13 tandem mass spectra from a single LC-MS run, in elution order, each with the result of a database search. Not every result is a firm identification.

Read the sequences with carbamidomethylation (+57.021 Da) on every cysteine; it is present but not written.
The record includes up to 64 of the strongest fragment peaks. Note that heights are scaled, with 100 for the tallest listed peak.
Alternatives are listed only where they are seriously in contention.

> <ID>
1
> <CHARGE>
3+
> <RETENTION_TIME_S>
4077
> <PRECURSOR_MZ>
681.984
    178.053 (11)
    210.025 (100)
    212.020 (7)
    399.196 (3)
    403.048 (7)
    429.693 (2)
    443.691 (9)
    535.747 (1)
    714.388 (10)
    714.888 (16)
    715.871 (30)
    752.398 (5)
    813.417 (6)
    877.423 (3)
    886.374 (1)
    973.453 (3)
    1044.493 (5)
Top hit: TGMSKEDHLAWMEKHDK isolated at M+1 - 90%
Peak assignments:
ion	m/z
y3+ +HDK	399.196
y7+	973.453
y8+ +A	1044.493
y14++	877.423
b8+	886.374
b8++	443.691
b10++ +LA	535.747

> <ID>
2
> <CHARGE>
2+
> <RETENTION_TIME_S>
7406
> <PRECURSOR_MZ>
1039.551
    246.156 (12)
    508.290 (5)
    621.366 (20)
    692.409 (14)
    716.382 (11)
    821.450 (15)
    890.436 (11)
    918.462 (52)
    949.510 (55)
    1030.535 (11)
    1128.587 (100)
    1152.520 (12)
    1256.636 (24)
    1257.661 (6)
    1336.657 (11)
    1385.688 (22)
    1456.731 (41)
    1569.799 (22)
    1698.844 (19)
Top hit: KLHELAEQPISDEVLEAR isolated at M+1 - 99%
Peak assignments:
ion	m/z
y2+ +AR	246.156
y6+	716.382
y8+ +SD	918.462
y10+ +PI	1128.587
y11+ +Q	1256.636
y12+ +E	1385.688
y13+ +A	1456.731
y14+ +L	1569.799
y15+ +E	1698.844
b4+	508.290
b5+ +L	621.366
b6+ +A	692.409
b7+ +E	821.450
b8+ +Q	949.510
precursor-NH3++	1030.535

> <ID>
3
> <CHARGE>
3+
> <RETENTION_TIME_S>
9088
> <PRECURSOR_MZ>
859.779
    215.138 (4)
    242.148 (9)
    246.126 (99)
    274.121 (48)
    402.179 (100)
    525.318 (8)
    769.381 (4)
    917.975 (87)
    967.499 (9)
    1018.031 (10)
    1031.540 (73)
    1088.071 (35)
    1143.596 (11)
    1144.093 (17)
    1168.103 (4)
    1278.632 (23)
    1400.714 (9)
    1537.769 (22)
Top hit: CLQLGAVPTVHAENGELVYHLQK isolated at M+1 - 90%
Peak assignments:
ion	m/z
y4+	525.318
y12+	1400.714
y13+ +H	1537.769
y13++	769.381
y16++ +PTV	917.975
y17++ +V	967.499
y19++ +GA	1031.540
y20++ +L	1088.071
b2+ +CL	274.121
b3+ +Q	402.179
y21-NH3++	1143.596
a2+	246.126
internal LQ	242.148
y21-NH3++ iso1	1144.093

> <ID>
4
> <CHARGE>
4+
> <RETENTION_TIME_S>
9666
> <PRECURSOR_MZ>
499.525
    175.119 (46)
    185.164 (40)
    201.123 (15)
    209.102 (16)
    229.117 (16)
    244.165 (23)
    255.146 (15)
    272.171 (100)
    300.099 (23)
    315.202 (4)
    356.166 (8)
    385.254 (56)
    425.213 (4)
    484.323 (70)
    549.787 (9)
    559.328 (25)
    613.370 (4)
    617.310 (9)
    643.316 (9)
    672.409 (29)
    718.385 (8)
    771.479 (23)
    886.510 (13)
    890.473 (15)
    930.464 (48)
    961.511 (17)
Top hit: LSNGALAVVAHAGGYEVIPR isolated at M+1 - 85%; another sequence or form - 15%
Peak assignments:
ion	m/z
y1+ +R	175.119
y2+ +P	272.171
y3+ +I	385.254
y4+ +V	484.323
y5+ +E	613.370
y8+ +GGY	890.473
y9+ +A	961.511
y10++ +H	549.787
b2+ +LS	201.123
y2-NH3+	255.146
b5-H2O+	425.213
internal AH	209.102
internal EV	229.117

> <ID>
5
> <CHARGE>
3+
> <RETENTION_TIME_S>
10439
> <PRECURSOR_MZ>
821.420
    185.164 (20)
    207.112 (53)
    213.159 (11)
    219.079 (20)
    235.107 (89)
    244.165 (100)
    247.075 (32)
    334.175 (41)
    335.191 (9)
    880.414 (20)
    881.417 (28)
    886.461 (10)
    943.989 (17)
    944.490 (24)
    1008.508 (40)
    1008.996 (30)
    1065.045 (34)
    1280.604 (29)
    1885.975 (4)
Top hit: AYVLEN(+0.98)GRVVMQGTGEALLTDPK - 40%; another sequence or form - 60%
Peak assignments:
ion	m/z
y2+ +PK	244.165
y17++	886.461
y18++ +N(+0.98)	943.989
y19++ +E	1008.508
y20++ +L	1065.045
b2+ +AY	235.107
b3+ +V	334.175
y6-NH3++	335.191
b17-NH3++	880.414
a2+	207.112
internal VL-CO	185.164
internal VL	213.159
y18++ iso1	944.490

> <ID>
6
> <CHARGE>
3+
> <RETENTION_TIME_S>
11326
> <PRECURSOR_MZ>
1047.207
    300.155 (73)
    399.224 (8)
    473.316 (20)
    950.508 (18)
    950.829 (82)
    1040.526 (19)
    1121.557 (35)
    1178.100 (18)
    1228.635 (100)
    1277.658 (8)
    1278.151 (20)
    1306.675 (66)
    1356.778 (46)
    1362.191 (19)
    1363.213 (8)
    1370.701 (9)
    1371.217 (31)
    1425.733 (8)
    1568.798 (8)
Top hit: VAEVQGVTIYDDFAHHPTAIATTLDGLRK isolated at M+1 - 60%; VAEVQGVTLYDDFAHHPTAIATTLDGLRK isolated at M+1 - 25%; another sequence or form - 15%
Peak assignments under the best match:
ion	m/z
y4+	473.316
y13+	1356.778
y20++	1121.557
y21++ +I	1178.100
y22++ +T	1228.635
y23++ +V	1278.151
y24++ +G	1306.675
y25++ +Q	1370.701
b3+ +VAE	300.155
b4+ +V	399.224
b26++	1362.191

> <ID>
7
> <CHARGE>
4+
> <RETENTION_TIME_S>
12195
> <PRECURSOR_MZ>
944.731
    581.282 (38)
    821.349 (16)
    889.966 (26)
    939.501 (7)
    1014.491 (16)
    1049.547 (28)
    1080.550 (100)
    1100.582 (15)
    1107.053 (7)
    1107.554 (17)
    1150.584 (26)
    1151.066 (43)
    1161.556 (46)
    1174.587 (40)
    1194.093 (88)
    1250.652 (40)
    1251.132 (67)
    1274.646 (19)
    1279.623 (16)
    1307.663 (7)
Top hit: QREAQSLGSGFIISSDGYVLTNNHVVADADEIIVR isolated at M+2 - 90%
Peak assignments:
ion	m/z
y10+	1100.582
y16++	889.966
y17++ +V	939.501
y19++ +GY	1049.547
y20++ +D	1107.053
y21++ +S	1150.584
y22++ +S	1194.093
y23++ +I	1250.652
b10+	1014.491
b11+ +F	1161.556
b11++	581.282
b12+ +I	1274.646
b24-NH3++	1279.623
y20++ iso1	1107.554

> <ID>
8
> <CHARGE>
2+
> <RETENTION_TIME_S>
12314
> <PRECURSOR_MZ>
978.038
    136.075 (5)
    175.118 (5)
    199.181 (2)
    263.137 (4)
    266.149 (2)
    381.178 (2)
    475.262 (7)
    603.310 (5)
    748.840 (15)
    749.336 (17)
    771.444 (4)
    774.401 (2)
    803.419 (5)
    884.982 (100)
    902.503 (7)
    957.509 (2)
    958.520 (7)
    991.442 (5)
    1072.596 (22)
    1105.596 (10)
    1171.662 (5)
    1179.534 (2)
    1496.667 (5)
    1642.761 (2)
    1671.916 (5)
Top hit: GKPPADALVFAIAIDSNVR isolated at M+1 - 90%
Peak assignments:
ion	m/z
y1+ +R	175.118
y4+ +SNV	475.262
y7+ +AID	774.401
y9+ +AI	958.520
y10+ +F	1105.596
y16+	1671.916
y17++ +P	884.982
b3-NH3+	266.149
internal PPAD	381.178

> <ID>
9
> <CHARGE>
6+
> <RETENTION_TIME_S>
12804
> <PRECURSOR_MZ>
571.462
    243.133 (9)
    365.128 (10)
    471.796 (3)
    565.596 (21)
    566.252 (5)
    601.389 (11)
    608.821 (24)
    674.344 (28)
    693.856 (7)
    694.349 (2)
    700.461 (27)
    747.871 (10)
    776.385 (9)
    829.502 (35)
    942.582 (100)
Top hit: LHETLQELGHLDLIVCGFMSHSSVSTTVRR isolated at M+1 - 55%; another sequence or form - 45%
Peak assignments:
ion	m/z
y11++	608.821
y12++ +M	674.344
y13++ +F	747.871
y14++ +G	776.385
b12++	693.856
internal CGF	365.128

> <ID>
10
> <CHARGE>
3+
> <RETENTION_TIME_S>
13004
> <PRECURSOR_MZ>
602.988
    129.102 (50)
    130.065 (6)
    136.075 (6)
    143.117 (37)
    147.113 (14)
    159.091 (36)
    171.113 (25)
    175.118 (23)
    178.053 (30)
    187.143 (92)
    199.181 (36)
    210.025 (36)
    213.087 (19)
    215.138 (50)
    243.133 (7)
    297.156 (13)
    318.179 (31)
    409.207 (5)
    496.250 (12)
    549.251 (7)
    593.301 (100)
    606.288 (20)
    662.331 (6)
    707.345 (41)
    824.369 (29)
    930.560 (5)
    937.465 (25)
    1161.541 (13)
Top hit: TLGFILPDLENPSYAR isolated at M+1 - 90%
Peak assignments:
ion	m/z
y1+ +R	175.118
y4+ +SYA	496.250
y5+ +P	593.301
y5++	297.156
y6+ +N	707.345
y10+	1161.541
b2+ +TL	215.138
a2+	187.143
internal LG-CO	143.117
internal LG	171.113
internal PD	213.087
internal LE	243.133
internal LGF	318.179
immonium Y	136.075

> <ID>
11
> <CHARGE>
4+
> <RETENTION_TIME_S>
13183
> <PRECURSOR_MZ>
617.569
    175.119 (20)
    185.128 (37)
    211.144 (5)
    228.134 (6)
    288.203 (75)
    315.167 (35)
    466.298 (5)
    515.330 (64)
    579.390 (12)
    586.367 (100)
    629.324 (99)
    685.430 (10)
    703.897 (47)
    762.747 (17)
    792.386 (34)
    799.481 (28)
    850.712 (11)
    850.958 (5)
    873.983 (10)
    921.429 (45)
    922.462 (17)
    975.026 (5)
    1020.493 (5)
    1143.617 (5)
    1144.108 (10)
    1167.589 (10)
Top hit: ALAPLIVAGNSEYFVEYPEDIR isolated at M+1 - 90%
Peak assignments:
ion	m/z
y1+ +R	175.119
y2+ +I	288.203
y5+ +PED	629.324
y5++	315.167
y6+ +Y	792.386
y7+ +E	921.429
y8+ +V	1020.493
b2+ +AL	185.128
b5+ +APL	466.298
b6+ +I	579.390
internal PL	211.144
internal VAG	228.134

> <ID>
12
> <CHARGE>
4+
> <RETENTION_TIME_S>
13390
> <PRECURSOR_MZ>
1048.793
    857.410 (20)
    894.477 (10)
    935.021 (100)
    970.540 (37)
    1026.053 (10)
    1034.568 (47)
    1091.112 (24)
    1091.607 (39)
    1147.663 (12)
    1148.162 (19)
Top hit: AWPQLGQIDASDDDSGQLLLQAPGQAPLRVPVPPADDALR isolated at M+1 - 60%; another sequence or form - 40%
Peak assignments:
ion	m/z
y18++	935.021
y19++ +A	970.540
y20++ +Q	1034.568
y21++ +L	1091.112
y22++ +L	1147.663
b8+	894.477
y20-NH3++	1026.053
y21++ iso1	1091.607
y22++ iso1	1148.162

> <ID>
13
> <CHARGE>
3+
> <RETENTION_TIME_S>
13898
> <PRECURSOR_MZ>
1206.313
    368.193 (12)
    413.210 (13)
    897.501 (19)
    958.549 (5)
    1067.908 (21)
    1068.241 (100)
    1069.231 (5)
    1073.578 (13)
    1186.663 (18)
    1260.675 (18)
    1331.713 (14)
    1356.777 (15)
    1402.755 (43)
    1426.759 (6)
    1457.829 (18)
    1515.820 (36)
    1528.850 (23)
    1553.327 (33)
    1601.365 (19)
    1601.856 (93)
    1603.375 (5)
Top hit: AVAGNPPGVAQIKGPDIQDWAATGLLDADVLKDVAK isolated at M+3 - 20%; AVAGNPPGVAQIKGPDIQ(+0.98)DWAATGLLDADVLKDVAK isolated at M+2 - 15%; AVAGNPPGVAQ(+0.98)IKGPDIQDWAATGLLDADVLKDVAK isolated at M+2 - 15%; AVAGNPPGVAQIKGPDIQDWAATGLLDGDVLKEVAK isolated at M+3 - 5%; another sequence or form - 45%
Peak assignments under the best match:
ion	m/z
y9+	958.549
y10+ +D	1073.578
y11+ +L	1186.663
y13+ +GL	1356.777
y14+ +T	1457.829
y15+ +A	1528.850
y31++	1601.365
b5+	413.210
y31++ iso1	1601.856

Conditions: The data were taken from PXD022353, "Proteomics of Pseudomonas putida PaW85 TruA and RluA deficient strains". Sample species: Pseudomonas putida KT2440. Experimental condition: strain: PaW85 (KT2440 isogenic); material: whole cells; genotype: rluA deletion; medium: M9 glucose + casamino acids; time: mid-log phase. Digestion was done with trypsin. Instrument | LTQ Orbitrap XL.